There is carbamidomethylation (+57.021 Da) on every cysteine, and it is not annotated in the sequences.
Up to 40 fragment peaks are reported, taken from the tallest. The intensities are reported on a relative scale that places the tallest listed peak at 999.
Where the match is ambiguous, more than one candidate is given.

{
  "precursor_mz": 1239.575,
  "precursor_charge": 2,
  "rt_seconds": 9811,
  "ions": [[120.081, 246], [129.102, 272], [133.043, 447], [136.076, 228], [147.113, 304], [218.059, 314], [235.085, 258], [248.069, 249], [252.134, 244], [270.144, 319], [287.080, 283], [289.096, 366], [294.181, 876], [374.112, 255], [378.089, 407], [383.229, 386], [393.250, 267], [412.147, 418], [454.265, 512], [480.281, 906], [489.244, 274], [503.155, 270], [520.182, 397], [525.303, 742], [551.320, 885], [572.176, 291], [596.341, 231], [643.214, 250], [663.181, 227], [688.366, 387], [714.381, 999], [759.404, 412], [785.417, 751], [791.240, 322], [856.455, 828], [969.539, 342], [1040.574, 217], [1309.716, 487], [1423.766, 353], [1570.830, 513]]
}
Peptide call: ESSCGCAGVFNAPTALAAYASVFK (prob. 99%)
Modified residues: only the fixed ones | Formula: C108H164N28O35S2 | Calculated mass: 2477.1355 Da | Matched intensity: 79% | Bond coverage: 13 of 23 | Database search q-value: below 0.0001 | Protein match: Dihydroorotase (pyrC, B4EYX5) | Protein positions: 262-285 | Organism: Proteus mirabilis | Residues whose order the peaks leave open: E1-V9, A12-T14
Annotated peaks: immonium F = 120.081 | y_1-H2O = 129.102 | immonium C(cam) = 133.043 | immonium Y = 136.076 | y_1 = 147.113 | internal-CG = 218.059 | internal-SC = 248.069 | internal-APT-H2O = 252.134 | internal-APT = 270.144 | internal-GCA = 289.096 | y_2 = 294.181 | internal-CGC = 378.089 | internal-PTAL = 383.229 | y_3 = 393.250 | internal-PTALA = 454.265 | y_4 = 480.281 | b_5-H2O = 503.155 | internal-PTALAA = 525.303 | y_5 = 551.320 | b_6-H2O = 663.181 | y_6 = 714.381 | y_7 = 785.417 | b_8-H2O = 791.240 | y_8 = 856.455 | y_9 = 969.539 | y_10 = 1040.574 | y_13 = 1309.716 | y_14 = 1423.766 | y_15 = 1570.830

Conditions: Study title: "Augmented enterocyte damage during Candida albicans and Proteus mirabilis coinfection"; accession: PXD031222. Organisms in this study: Candida albicans and Proteus mirabilis HI4320. Recorded for this sample: strain: HI4320; medium: KBM cell culture medium; treatment: none (unconditioned medium); time: 5 h. Enzyme used for proteolysis: trypsin. Measurements were performed with Q Exactive HF as the instrument.